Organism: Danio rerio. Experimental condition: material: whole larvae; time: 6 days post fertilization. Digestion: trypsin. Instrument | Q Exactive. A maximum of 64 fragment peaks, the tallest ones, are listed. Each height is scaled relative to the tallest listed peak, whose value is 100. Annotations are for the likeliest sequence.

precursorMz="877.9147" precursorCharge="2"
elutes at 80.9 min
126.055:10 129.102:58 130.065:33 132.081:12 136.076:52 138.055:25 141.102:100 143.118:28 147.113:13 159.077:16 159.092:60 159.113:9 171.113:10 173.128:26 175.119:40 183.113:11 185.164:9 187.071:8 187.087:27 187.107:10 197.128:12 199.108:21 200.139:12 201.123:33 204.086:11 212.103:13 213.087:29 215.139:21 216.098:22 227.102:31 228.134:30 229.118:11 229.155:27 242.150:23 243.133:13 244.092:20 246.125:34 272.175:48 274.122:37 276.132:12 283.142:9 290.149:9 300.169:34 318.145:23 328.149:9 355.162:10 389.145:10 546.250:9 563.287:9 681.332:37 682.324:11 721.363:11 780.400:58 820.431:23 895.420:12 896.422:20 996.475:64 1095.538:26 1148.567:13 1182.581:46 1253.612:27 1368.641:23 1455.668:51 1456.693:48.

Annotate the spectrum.
y1 +R = 175.119, y6 = 681.332, y7 +V = 780.400, y8 +D = 895.420, y9 +T = 996.475, y10 +V = 1095.538, y11 +S = 1182.581, y12 +A = 1253.612, y13 +D = 1368.641, y14 +S = 1455.668, b2 +LW = 300.169, a2 = 272.175, int. WSD = 389.145, imm. Y = 136.076, imm. W = 159.092

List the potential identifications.
* LWSDASVTDVGNAYTR, probable, 90%

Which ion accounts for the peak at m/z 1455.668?
The ion y14 accounts for m/z 1455.668: the last 14 residues (SDASVTDVGNAYTR), charge 1+.

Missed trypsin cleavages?
No missed sites.

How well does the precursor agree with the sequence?
That is an error of -7.0 ppm, since the calculated m/z is 877.9208.